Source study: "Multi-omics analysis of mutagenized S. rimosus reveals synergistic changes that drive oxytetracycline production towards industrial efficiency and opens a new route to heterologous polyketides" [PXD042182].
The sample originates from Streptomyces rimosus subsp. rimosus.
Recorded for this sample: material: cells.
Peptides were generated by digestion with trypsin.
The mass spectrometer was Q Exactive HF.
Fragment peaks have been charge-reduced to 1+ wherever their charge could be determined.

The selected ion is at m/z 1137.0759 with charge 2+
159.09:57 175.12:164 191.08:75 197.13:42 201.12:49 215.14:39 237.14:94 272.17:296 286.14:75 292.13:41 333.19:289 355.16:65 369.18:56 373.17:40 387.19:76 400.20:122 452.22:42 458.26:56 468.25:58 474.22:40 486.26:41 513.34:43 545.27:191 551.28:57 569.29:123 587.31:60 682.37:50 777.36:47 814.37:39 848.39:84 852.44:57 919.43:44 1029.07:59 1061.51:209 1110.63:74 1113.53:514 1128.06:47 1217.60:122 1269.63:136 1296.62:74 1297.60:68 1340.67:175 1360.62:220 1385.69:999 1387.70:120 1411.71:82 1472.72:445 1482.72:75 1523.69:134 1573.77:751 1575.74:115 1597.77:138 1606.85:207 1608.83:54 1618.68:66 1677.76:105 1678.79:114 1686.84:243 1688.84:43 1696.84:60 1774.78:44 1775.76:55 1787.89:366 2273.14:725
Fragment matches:
- 175.12: y1
- 333.19: y3
- 545.27: y5
- 777.36: y7
- 848.39: y8
- 919.43: y9
- 1061.51: y11
- 1217.60: y13
- 1385.69: y15
- 1472.72: y16
- 1573.77: y17
- 1686.84: y18
- 1787.89: y19
- 286.14: b3
- 387.19: b4
- 486.26: b5
- 587.31: b6
- 369.18: b4-H2O
- 468.25: b5-H2O
- 569.29: b6-H2O
- 682.37: b7-H2O
- 458.26: a5
- 1128.06: p-H2O(2+)
- 2273.14: p
- 197.13: TI-H2O internal
- 201.12: TV internal
- 215.14: TI internal
- 373.17: GDTV internal
Matches: {"IGDTVTITSPAGVAAAATMPDGTR": "high, 99%"}
Modified residues: none
Formula: C95H161N27O35S
Calculated mass: 2272.1369 Da
Share of listed intensity explained: 59%
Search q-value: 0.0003
Protein's organism: Streptomyces rimosus
Order taken from the database: I1-D3, P10-A11, G12-V13, T18-M19, P20-D21, G22-T23